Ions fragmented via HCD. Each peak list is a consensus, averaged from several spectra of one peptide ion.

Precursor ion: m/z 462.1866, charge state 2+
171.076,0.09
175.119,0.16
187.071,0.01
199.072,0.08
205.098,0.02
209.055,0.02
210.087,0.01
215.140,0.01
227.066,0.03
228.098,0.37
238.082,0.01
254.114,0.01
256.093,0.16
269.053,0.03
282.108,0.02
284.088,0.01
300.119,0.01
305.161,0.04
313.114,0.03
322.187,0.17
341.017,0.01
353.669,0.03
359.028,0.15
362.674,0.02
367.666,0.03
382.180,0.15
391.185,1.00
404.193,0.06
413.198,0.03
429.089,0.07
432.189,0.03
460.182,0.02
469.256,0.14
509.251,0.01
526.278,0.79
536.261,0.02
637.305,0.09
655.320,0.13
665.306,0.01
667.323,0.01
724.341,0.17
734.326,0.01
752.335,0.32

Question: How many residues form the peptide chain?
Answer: Residues: 7.

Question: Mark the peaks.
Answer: 175.119 [y_1 +R], 322.187 [y_2 +F], 469.256 [y_3 +F], 526.278 [y_4 +G], 655.320 [y_5 +E], 269.053 [b_2 +TS[+79.9663]], 305.161 [y_2-NH3], 509.251 [y_4-NH3], 637.305 [y_5-H2O], 724.341 [y_6-H3PO4], 362.674 [y_6-H3PO4 2+], 171.076 [b_2-H3PO4], 300.119 [b_3-H3PO4], 413.198 [parent-H3PO4 2+], 187.071 [internal EG], 205.098 [internal GF]

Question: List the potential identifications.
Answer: TS[+79.9663]EGFFR (0.95)

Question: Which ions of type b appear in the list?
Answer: b2.

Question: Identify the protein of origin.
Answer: Isocitrate lyase (aceA, P0A9G6), residues 258 to 264.

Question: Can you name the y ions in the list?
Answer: y1, y2, y3, y4 and y5.